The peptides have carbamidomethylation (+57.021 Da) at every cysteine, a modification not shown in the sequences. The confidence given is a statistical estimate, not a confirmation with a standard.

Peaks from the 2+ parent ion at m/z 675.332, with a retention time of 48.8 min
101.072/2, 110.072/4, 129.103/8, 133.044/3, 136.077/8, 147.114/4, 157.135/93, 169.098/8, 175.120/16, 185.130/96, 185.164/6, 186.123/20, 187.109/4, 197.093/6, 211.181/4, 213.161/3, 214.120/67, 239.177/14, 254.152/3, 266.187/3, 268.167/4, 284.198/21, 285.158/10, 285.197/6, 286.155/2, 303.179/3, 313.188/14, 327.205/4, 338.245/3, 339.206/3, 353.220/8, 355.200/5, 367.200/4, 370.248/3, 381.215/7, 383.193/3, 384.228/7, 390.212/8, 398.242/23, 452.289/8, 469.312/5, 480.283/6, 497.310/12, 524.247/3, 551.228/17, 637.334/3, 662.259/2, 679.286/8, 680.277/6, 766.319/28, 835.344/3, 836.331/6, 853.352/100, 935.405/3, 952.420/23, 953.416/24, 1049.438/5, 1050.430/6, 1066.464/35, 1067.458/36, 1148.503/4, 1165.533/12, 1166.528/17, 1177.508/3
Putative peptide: AIVNVSSQ[+0.9840]CSQR (moderate, 70%) or AIVNVSSQCSQ[+0.9840]R (very low, 30%)
Source protein: L-xylulose reductase (DCXR, Q7Z4W1)
Position in protein: 130-141
Taxon: Homo sapiens
Peak identities (best match): 853.352 -> y7, 185.130 -> b2, 157.135 -> a2, 214.120 -> int. VN, 1067.458 -> y9 M+1, 1066.464 -> y9, 766.319 -> y6, 953.416 -> y8 M+1, 952.420 -> y8, 398.242 -> b4, 284.198 -> b3, 186.123 -> int. VN-CO, 1166.528 -> y10 M+1, 175.120 -> y1, 313.188 -> int. VNV, 1165.533 -> y10, 497.310 -> b5, 169.098 -> int. VS-H2O, 679.286 -> y5, 390.212 -> y3, 381.215 -> b4-NH3, 836.331 -> y7-NH3, 185.164 -> int. IV-CO, 480.283 -> b5-NH3, 1049.438 -> y9-NH3, 469.312 -> a5, 327.205 -> int. IVN, 187.109 -> int. VS, 1148.503 -> y10-NH3, 266.187 -> b3-H2O, 213.161 -> int. IV, 835.344 -> y7-H2O, 370.248 -> a4, 303.179 -> y2, 133.044 -> Imm-C(cam), 662.259 -> y5-NH3, 101.072 -> Imm-Q, 286.155 -> y2-NH3

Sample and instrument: Biological source: Homo sapiens. Proteins analysed by LC-MS/MS on a Q Exactive. Conditions of this sample: method: Q Exactive, LC-MS/MS. Frag. method: HCD.